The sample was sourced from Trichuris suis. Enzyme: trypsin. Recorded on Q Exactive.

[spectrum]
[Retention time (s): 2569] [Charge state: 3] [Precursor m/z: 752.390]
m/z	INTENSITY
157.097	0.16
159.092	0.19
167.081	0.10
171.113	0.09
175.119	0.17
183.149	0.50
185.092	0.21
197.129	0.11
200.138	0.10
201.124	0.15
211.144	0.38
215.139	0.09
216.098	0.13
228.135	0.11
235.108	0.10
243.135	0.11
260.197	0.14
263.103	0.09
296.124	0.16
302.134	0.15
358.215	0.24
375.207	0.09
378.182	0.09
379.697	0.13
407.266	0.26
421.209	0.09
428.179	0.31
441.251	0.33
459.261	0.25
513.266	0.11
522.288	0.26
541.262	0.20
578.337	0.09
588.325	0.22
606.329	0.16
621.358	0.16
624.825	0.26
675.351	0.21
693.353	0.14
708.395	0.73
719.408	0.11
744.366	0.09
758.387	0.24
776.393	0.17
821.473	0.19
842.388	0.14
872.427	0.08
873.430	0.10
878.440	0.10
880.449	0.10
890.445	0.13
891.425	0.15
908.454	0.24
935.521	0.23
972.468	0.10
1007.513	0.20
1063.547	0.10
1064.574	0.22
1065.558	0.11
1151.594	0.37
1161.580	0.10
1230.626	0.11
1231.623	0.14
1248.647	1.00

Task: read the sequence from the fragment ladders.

The precursor has m/z 752.390 and charge 3+, which gives a neutral mass of 2254.148 Da.

y ladder from the C-terminus, baseline water + proton = 19.018:
y2 260.197: +241.179 = a gap that may be K + L/I (this step gives no order)
y3 407.266: +147.069 = F
y4 522.288: +115.022 = D
y5 621.358: +99.070 = V
y6 708.395: +87.037 = S
y7 821.473: +113.078 = L/I
y8 935.521: +114.048 = N
y9 1064.574: +129.053 = E
y10 1151.594: +87.020 = S
y11 1248.647: +97.053 = P
Last y ion to whole peptide (MH+): 1006.51 = unidentified residues

b fragments, read from the N-terminus, starting with one proton (1.007):
b2 211.144: +210.137 = a gap that may be L/I + P (this step gives no order)
b3 358.215: +147.071 = F
b4 459.261: +101.046 = T
b5 606.329: +147.068 = F
b6 693.353: +87.024 = S
b8 908.454: +215.101 = a gap that may be N + T, or Q + S (this step gives no order)
b9 1007.513: +99.059 = V

These singly charged ions give only part of the sequence: <gap 210.137>FTFS<gap 215.101>VPSENLSVDF<gap 241.179>. Leu and Ile weigh the same, so both are written L.

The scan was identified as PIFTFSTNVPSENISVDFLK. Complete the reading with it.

PI weighs 210.137, for the gap of 210.137.
TN weighs 215.091, for the gap of 215.101.
LK weighs 241.179, for the gap of 241.179.
Its calculated mass is 2254.152 Da, and the precursor gives 2254.148.

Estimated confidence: 99%
What each peak is:
* 157.097 = int PS-CO
* 167.081 = int PS-H2O
* 183.149 = a2
* 185.092 = int PS
* 197.129 = int VP
* 200.138 = int NI-CO
* 201.124 = int IS
* 211.144 = b2
* 216.098 = int TN
* 228.135 = int NI
* 235.108 = int FS
* 260.197 = y2
* 263.103 = int DF
* 302.134 = int SVD
* 358.215 = b3
* 407.266 = y3
* 428.179 = int PSEN
* 441.251 = b4-H2O
* 459.261 = b4
* 522.288 = y4
* 541.262 = int PSENI
* 578.337 = a5
* 588.325 = b5-H2O
* 606.329 = b5
* 621.358 = y5
* 624.825 = y11^2
* 675.351 = b6-H2O
* 693.353 = b6
* 708.395 = y6
* 776.393 = b7-H2O
* 821.473 = y7
* 890.445 = b8-H2O
* 891.425 = b8-NH3
* 908.454 = b8
* 935.521 = y8
* 1007.513 = b9
* 1064.574 = y9
* 1151.594 = y10
* 1230.626 = y11-H2O
* 1231.623 = y11-NH3
* 1248.647 = y11